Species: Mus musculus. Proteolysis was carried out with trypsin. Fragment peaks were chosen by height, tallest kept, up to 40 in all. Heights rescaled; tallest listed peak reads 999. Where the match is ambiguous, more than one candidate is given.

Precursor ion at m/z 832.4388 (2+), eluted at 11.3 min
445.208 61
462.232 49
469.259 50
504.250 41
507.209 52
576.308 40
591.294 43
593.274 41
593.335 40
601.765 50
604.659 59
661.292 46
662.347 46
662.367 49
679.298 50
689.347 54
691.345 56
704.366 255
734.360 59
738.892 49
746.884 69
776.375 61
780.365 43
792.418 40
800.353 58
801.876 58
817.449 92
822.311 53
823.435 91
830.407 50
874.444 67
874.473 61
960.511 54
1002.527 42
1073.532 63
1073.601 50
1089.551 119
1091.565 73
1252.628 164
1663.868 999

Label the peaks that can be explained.
504.250: y5 | 704.366: y7 | 817.449: y8 | 874.473: y9 | 1002.527: y10 | 1089.551: y11 | 1252.628: y12 | 662.347: b6 | 960.511: b9 | 1073.601: b10 | 830.407: b8-NH3 | 823.435: prec-H2O²⁺ | 1663.868: prec | 462.232: int. GLQY

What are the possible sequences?
LGLQYSQGLISGSNAR
Confidence in the match: high, 99%
Competing matches: none in contention

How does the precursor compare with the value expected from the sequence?
The deviation from the calculated m/z of 832.4417 is -3.5 ppm.